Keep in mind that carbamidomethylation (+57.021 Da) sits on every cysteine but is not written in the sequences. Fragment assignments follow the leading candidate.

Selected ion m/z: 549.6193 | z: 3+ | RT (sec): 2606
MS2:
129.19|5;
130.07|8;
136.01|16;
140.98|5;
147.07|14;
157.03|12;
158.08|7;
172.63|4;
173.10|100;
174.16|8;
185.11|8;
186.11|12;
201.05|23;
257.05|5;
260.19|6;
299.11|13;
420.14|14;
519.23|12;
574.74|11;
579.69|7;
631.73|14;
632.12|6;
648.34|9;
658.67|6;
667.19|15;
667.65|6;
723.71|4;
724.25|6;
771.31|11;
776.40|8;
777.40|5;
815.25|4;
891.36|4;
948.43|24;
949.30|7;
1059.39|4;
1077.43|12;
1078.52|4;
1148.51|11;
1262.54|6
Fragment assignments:
y1-18 129.19
y1-17 130.07
y1 147.07
a2 173.10
b2 201.05
y2 260.19
y3 420.14
y4 519.23
y10^2+ 574.74
y11^2+ 631.73
y5 648.34
y12^2+ 667.19
y13^2+ 723.71
y14-18^2+ 771.31
y6 776.40
y6 13C 777.40
y7 891.36
y8 948.43
y8 13C 949.30
y9-18 1059.39
y9 1077.43
y9 13C 1078.52
y10 1148.51
y11 1262.54
Top candidate: SLLANAEGDKEVCIK
Certainty: 0.99
Alternatives: n/a
Modifications: only the fixed ones
Theoretical neutral mass: 1645.8345 Da
Intensity explained: 73%
Cleavages seen: 13 of 14
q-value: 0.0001
Precursor neutral mass: 1645.836 Da

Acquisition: The proteins were cleaved with trypsin. Fragmentation mode: HCD. Low-resolution MS/MS; allow 0.5 m/z on fragment masses.